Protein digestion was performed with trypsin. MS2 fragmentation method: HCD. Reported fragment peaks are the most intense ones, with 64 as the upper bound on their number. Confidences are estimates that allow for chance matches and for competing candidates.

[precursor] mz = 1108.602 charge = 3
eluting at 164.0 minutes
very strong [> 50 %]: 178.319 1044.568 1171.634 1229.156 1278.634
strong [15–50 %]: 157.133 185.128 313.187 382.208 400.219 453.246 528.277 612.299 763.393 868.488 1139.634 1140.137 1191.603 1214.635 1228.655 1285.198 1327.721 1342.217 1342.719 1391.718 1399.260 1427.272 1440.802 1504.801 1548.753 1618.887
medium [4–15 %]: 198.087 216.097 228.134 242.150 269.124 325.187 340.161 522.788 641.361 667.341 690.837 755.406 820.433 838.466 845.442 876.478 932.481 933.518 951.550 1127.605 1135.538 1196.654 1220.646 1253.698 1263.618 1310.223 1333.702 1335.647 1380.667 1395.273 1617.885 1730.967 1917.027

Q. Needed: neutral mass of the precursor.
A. 3322.784 Da, from (m/z − 1.00728) × 3.

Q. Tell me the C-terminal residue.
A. Residue: lysine (K).

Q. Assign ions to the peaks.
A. 1044.568 (y9) | 1278.634 (y11) | 1171.634 (y21^2) | 1229.156 (y22^2 isotope) | 1342.719 (y24^2 isotope) | 1391.718 (y12) | 1504.801 (y13) | 1214.635 (y11-CH4SO) | 1427.272 (y26^2) | 1140.137 (y21-CH4SO^2 isotope) | 313.187 (b3) | 157.133 (a2) | 400.219 (b4) | 1191.603 (y10) | 1228.655 (y22^2) | 868.488 (b9) | 528.277 (b6) | 1139.634 (y21-CH4SO^2) | 1342.217 (y24^2) | 1327.721 (y12-CH4SO) | 763.393 (y6) | 1618.887 (y14 isotope) | 453.246 (b5-H2O) | 185.128 (b2) | 1440.802 (y13-CH4SO) | 1285.198 (y23^2) | 612.299 (int(PTNLGE)) | 1127.605 (y10-CH4SO) | 228.134 (int(LN)) | 1310.223 (y24-CH4SO^2) | 325.187 (int(LNP)) | 1617.885 (y14) | 1395.273 (y26-CH4SO^2) | 641.361 (b7) | 242.150 (int(IQ)) | 1917.027 (y17) | 1196.654 (y22-CH4SO^2) | 522.788 (y9^2) | 216.097 (int(QS)) | 876.478 (y7) | 198.087 (int(QS-H2O)) | 1730.967 (y15) | 755.406 (b8) | 1333.702 (y24-NH3^2)

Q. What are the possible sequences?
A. AIQSAGLNLNPTNLGELLLISM[Oxidation]PALTEETRK
Reliability: 0.99
Not ruled out: none

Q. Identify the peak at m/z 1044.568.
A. Ion y9 is the peak at m/z 1044.568: the last 9 residues (PALTEETRK), charge 1+.

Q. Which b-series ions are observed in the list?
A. b2, b3, b4, b6, b7, b8 and b9.

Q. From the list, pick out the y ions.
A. y6, y7, y9, y10, y11, y12, y13, y14, y15, y17, y21, y22, y23, y24 and y26.

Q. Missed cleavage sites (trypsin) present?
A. 1 skipped, after R30.